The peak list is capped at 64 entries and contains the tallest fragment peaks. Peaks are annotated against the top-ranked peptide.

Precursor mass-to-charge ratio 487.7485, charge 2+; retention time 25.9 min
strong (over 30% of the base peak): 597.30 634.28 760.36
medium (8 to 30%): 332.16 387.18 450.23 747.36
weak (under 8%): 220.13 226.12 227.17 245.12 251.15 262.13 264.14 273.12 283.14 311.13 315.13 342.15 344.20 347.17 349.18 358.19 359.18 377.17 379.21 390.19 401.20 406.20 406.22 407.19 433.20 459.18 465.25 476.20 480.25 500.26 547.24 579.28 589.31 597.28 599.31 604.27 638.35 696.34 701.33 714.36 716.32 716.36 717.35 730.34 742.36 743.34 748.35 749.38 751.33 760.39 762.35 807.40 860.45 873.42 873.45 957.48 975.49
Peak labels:
- y3 +SSR, 349.18
- y4 +T, 450.23
- y5 +F, 597.30
- y6 +Y, 760.36
- y7 +I, 873.45
- y2-NH3, 245.12
- y3-NH3, 332.16
- y4-NH3, 433.20
- y5-H2O, 579.28
- y6-NH3, 743.34
- YF-CO internal, 283.14
- YF internal, 311.13
Top candidate: TIYFTSSR
Reliability: 0.99
Close rivals: none found
Monoisotopic mass: 973.4869 Da; Share of listed intensity explained: 49%; Backbone bonds with an ion: 5 of 7; Protein match: Acylamino-acid-releasing enzyme (CCNA_02065, A0A0H3C9P9)

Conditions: The origin of the sample is Caulobacter vibrioides NA1000. Conditions of this sample: strain: NA1000; material: whole cells. The protein sample was treated with trypsin for digestion. The spectra were recorded on timsTOF Pro.